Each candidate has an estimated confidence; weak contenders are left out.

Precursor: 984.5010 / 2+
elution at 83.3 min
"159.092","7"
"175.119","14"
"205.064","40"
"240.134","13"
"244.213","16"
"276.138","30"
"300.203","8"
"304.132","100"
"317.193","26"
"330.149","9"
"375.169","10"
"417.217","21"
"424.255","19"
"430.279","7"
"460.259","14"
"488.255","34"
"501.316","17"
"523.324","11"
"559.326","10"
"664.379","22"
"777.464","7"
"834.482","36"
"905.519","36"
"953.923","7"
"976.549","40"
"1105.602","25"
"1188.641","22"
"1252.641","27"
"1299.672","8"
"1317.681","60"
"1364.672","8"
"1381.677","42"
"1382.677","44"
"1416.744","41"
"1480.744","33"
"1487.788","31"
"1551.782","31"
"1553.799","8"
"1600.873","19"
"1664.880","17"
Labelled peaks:
175.119,y(1) +R
317.193,y(3) +AA
430.279,y(4) +I
501.316,y(5) +A
664.379,y(6) +Y
777.464,y(7) +L
834.482,y(8) +G
905.519,y(9) +A
976.549,y(10) +A
1105.602,y(11) +E
1252.641,y(12) +M[Oxidation]
1381.677,y(13) +E
1480.744,y(14) +V
1551.782,y(15) +A
1664.880,y(16) +L
205.064,b(2) +M[Oxidation]G
304.132,b(3) +V
417.217,b(4) +L
488.255,b(5) +A
1188.641,y(12)-CH4SO
1317.681,y(13)-CH4SO
1416.744,y(14)-CH4SO
1487.788,y(15)-CH4SO
1600.873,y(16)-CH4SO
240.134,b(3)-CH4SO
424.255,b(5)-CH4SO
523.324,b(6)-CH4SO
276.138,a(3)
460.259,a(5)
1382.677,y(13) M+1
Best candidate: M[Oxidation]GVLAVEM[Oxidation]EAAGLYAIAAR 0.99
PTMs: oxidation on M1 and oxidation on M8 | Formula: C85H142N22O27S2 | Theoretical neutral mass: 1966.9856 Da | Source protein: Purine nucleoside phosphorylase, putative (EHI_130930, C4LXG1) | Observed mass: 1966.987 Da

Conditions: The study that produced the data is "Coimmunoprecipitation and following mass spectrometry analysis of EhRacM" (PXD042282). Organism(s): Entamoeba histolytica HM-1:IMSS. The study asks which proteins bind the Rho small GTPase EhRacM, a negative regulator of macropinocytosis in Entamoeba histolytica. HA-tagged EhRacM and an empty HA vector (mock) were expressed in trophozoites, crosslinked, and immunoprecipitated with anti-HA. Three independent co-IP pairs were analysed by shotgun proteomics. Recorded for this sample: strain: HM-1:IMSS; material: trophozoites; genotype: HA-EhRacM overexpression; treatment: DSP crosslinking; medium: BIS medium; extract: anti-HA co-immunoprecipitation eluate. Digestion was done with trypsin. Acquired on Orbitrap Fusion Lumos.